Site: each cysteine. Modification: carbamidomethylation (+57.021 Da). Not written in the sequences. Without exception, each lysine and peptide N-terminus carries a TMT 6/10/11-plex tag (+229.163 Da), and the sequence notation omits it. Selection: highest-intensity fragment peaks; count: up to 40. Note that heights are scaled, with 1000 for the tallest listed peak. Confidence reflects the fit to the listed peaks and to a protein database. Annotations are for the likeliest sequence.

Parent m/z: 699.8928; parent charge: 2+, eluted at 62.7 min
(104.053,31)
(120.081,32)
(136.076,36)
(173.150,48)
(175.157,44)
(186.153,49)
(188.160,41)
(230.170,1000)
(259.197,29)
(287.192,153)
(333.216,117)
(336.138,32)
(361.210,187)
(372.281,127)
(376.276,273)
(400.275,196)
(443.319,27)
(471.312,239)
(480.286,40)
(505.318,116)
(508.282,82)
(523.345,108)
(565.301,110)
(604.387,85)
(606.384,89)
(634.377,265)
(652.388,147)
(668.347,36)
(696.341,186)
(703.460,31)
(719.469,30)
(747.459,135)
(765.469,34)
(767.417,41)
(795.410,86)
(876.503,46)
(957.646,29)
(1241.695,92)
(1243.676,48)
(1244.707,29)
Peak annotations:
| m/z | ion |
|---|---|
| 376.276 | y1 +K |
| 505.318 | y2 +E |
| 604.387 | y3 +V |
| 703.460 | y4 +V |
| 361.210 | b1 +M |
| 508.282 | b2 +F |
| 565.301 | b3 +G |
| 696.341 | b4 +M |
| 795.410 | b5 +V |
| 333.216 | a1 |
| 480.286 | a2 |
| 668.347 | a4 |
| 767.417 | a5 |
| 336.138 | int FGM |
| 104.053 | imm. M |
| 120.081 | imm. F |
| 230.170 | whole tag |
Call: MFGMVVEK (very strong, 99%)
PTMs: only the fixed ones | Chemical formula: C58[13C]8H109N11[15N]2O15S2 | Intensity explained: 55% | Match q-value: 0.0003 | Source protein: Exportin-2 (cse1l, Q7SZC2) | Organism: Danio rerio | Neutral mass: 1397.771 Da | Stretches of unproven order: none
Probable co-eluting peptide: GIAYIEFK (2+), giving b2 400.275, b3 471.312, y2 523.345, b4 634.377, y3 652.388, b5 747.459, y4 765.469, b6 876.503

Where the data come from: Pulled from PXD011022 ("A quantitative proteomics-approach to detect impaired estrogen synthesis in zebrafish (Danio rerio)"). Source organism: Danio rerio. The proteins were cleaved with trypsin. The experiment used Q Exactive as its mass spectrometer.